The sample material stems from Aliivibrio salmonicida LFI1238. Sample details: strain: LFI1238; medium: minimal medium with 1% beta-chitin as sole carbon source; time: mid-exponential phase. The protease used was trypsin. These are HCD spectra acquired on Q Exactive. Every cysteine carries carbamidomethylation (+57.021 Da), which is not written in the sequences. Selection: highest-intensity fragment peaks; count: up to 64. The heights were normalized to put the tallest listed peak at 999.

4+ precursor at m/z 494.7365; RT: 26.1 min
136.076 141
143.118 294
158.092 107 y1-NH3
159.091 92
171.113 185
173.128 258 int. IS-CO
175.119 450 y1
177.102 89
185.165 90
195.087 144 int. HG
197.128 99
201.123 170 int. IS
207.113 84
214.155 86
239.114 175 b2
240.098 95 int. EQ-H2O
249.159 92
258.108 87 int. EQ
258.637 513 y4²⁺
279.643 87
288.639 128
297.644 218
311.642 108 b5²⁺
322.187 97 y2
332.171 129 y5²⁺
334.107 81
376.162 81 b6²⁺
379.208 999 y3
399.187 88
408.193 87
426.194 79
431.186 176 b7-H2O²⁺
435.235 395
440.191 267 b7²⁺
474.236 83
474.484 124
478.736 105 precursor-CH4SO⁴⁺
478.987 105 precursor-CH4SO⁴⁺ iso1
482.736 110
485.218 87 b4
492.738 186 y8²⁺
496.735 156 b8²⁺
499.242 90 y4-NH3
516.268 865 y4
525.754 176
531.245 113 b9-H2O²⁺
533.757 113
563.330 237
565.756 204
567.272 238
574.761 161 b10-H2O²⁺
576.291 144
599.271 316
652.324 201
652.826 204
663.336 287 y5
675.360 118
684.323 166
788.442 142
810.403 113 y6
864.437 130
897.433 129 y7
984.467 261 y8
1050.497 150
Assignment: HTM(ox)VHEQISSFFHGFR
Match probability: 99%
Other contenders: nothing close
Formula: C89H126N26O24S | Monoisotopic mass: 1974.9159 Da | Precursor error: +0.5 ppm | Share of listed intensity explained: 55% | Bond coverage: 13 of 15 | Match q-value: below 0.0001 | Protein's organism: Aliivibrio salmonicida | Observed mass: 1974.917 Da | Residues the ladder does not order: H1-T2, M3-V4
Likely also present: LGIM(ox)GEWDKPYR (3+, m/z 494.25): b2 171.113, y3 435.235, y4 563.330, y6 864.437, y8 1050.497